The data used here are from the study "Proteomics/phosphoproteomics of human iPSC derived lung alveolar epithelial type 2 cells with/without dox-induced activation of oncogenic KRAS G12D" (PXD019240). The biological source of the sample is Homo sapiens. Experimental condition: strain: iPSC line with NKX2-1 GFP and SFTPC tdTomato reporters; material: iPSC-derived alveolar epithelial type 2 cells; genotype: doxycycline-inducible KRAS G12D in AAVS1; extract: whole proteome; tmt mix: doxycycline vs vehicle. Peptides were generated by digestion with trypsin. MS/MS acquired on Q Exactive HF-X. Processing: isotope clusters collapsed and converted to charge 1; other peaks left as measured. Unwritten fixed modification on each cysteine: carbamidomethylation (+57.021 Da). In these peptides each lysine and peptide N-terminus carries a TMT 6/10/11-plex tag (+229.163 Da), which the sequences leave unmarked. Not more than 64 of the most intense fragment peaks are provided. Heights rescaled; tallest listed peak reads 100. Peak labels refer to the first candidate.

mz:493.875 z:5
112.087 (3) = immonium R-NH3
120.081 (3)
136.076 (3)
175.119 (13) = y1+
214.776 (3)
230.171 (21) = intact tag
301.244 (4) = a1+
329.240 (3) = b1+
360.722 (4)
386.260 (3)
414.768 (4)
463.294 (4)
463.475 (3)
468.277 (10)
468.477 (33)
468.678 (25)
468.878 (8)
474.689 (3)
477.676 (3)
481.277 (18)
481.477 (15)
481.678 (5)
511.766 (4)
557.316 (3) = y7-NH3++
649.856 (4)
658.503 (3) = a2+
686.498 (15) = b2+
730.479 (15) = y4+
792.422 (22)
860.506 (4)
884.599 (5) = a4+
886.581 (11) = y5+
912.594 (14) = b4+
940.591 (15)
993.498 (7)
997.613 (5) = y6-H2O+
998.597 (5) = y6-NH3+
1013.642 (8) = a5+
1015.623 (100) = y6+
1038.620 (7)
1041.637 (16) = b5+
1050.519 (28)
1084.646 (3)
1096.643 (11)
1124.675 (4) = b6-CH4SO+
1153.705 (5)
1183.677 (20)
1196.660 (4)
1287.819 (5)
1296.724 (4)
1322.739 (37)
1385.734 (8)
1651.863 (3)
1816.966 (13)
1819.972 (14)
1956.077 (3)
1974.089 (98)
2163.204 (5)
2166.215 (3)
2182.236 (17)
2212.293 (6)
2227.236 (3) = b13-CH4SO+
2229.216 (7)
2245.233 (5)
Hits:
#1 VKPEEM[+15.9949]M[+15.9949]DERPKTR [99%]
Monoisotopic mass: 2464.3387 Da
Intensity explained: 33%
Backbone bonds with an ion: 8 of 13
Protein's organism: Homo sapiens
Stretches of unproven order: P3-E4, M6-D8, P11-T13